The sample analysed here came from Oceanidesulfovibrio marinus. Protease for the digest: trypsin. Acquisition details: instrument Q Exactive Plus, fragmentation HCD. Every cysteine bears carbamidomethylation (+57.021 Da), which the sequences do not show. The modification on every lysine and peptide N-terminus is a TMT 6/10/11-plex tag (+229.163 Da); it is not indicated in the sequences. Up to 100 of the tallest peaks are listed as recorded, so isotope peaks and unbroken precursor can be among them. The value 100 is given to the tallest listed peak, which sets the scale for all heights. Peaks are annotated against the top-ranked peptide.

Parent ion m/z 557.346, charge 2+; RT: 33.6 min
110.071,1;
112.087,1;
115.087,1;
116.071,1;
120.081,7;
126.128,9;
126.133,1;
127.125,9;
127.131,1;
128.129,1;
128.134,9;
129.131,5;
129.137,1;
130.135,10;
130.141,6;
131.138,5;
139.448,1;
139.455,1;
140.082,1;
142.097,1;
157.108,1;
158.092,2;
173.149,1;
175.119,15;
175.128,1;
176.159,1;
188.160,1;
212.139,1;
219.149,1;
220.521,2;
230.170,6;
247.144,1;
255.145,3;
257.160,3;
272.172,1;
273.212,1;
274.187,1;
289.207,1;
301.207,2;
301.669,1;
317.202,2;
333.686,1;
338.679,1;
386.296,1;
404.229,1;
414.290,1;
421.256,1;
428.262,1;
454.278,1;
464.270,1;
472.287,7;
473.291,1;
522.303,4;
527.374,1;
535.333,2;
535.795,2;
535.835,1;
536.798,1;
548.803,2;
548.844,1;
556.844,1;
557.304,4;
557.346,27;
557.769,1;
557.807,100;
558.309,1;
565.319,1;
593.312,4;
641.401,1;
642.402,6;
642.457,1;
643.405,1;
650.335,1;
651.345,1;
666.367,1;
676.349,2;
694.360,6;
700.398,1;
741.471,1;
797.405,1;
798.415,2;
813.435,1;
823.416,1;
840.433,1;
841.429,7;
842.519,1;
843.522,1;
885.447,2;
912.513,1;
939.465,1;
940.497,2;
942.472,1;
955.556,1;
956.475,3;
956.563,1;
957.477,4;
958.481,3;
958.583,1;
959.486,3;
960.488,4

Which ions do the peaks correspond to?
- y1, 175.119
- y2, 272.172
- y4, 472.287
- y6, 700.398
- b1, 301.207
- b2, 414.290
- b3, 527.374
- b4, 642.402
- b5, 741.471
- b6, 842.519
- y1-18, 157.108
- y1-17, 158.092
- y2-17, 255.145
- y4-18, 454.278
- a1, 273.212
- a2, 386.296
- precursor^2, 557.346
- imm R-17, 112.087
- intact tag, 230.170
- tag reporter, 126.128
- tag reporter, 126.133
- tag reporter, 127.125
- tag reporter, 127.131
- tag reporter, 128.129
- tag reporter, 128.134
- tag reporter, 129.131
- tag reporter, 129.137
- tag reporter, 130.135
- tag reporter, 130.141
- tag reporter, 131.138
- y4 M+1, 473.291
- b4 M+1, 643.405
- b6 M+1, 843.522

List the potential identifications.
  AILDVTPR: 99%

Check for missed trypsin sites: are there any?
No missed cleavages.